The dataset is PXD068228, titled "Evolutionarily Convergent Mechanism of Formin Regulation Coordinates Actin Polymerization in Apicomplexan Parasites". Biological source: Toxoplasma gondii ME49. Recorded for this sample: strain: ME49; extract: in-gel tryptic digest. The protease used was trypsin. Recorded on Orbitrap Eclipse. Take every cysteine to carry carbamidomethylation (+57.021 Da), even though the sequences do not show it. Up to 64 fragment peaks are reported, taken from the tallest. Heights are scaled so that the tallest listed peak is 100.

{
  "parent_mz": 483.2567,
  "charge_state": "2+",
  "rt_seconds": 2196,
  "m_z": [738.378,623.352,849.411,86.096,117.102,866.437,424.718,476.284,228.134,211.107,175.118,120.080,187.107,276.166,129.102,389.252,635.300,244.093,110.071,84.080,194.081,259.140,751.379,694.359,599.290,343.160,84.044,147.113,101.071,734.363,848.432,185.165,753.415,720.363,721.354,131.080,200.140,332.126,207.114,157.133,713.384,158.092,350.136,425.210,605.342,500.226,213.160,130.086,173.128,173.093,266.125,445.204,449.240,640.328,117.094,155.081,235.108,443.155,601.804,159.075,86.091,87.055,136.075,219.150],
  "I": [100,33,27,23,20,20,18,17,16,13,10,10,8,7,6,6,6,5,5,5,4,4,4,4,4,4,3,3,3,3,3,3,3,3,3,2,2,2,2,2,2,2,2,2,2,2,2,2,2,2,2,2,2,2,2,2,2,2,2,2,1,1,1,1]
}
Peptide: VQDFSITR - 0.99
Mods: none
Monoisotopic mass: 964.4978 Da
Precursor error: +1.1 ppm
Explained intensity: 75%
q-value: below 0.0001
Source protein: Nucleoporin autopeptidase (TGME49_259640, A0A125YI50)
Residues: 1141-1148
Observed mass: 964.499 Da
Stretches of unproven order: none
What each peak is:
738.38	y6
623.35	y5
849.41	y7-NH3
86.10	Imm-L/I
866.44	y7
424.72	y7-H2O^2
476.28	y4
228.13	b2
211.11	b2-NH3
175.12	y1
120.08	Imm-F
276.17	y2
389.25	y3
244.09	int. QD
259.14	y2-NH3
343.16	b3
84.04	Imm-Q-NH3
101.07	Imm-Q
848.43	y7-H2O
720.36	y6-H2O
721.35	y6-NH3
200.14	a2
332.13	int. DFS-H2O
207.11	int. FS-CO
158.09	y1-NH3
350.14	int. DFS
425.21	y7-NH3^2
605.34	y5-H2O
449.24	int. FSIT
235.11	int. FS